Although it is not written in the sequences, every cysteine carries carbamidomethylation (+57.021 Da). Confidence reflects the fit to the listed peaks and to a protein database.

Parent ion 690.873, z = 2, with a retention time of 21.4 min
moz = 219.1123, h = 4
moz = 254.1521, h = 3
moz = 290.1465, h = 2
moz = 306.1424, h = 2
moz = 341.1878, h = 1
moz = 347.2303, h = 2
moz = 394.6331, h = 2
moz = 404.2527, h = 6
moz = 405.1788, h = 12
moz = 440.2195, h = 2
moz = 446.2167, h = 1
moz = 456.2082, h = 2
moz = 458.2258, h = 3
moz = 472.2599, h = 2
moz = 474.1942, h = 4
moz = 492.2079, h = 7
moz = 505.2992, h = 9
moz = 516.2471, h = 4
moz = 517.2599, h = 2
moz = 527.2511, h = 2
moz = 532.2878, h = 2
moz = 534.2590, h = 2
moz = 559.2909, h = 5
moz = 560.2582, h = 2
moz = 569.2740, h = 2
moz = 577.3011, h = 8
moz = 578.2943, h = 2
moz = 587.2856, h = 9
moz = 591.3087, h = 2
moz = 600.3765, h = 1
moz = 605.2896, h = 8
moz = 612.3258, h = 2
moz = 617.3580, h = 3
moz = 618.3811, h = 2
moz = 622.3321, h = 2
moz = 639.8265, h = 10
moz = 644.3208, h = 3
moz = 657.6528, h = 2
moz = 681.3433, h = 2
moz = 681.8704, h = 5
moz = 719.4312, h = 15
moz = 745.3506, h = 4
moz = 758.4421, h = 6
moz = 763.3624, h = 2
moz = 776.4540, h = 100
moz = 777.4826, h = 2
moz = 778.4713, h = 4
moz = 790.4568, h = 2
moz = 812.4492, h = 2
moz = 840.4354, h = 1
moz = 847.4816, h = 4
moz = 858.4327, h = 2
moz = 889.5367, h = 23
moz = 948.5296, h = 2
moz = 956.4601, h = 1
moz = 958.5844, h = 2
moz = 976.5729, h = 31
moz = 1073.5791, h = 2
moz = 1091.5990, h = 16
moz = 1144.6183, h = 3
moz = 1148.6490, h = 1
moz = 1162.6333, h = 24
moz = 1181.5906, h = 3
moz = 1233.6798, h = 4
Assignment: FAADSIGTITGSLK [99%]
Matched intensity: 78%
Cleavages seen: 11 of 13
From protein: Cell wall protein ECM33 (BOH78_2174, A0A099P168)
Location: 103-116
Species: Pichia kudriavzevii
Neutral mass: 1379.731 Da
Peak annotations:
776.4540: y8
976.5729: y10
1162.6333: y12
889.5367: y9
1091.5990: y11
719.4312: y7
405.1788: b4
505.2992: y5
587.2856: b6-H2O
577.3011: a6
605.2896: b6
492.2079: b5
758.4421: y8-H2O
404.2527: y4
681.8704: prec-H2O^2
745.3506: b8-H2O
1233.6798: y13
219.1123: b2
474.1942: b5-H2O
1144.6183: y12-H2O
618.3811: y6
1073.5791: y11-H2O
347.2303: y3
763.3624: b8
290.1465: b3
858.4327: b9-H2O
600.3765: y6-H2O

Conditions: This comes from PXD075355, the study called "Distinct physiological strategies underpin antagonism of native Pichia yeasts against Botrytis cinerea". The study covers Pichia kudriavzevii and Pichia kluyveri. Conditions of this sample: material: cells from culture; treatment: mono-culture. Protein digestion was performed with trypsin. MS instrument: timsTOF Pro.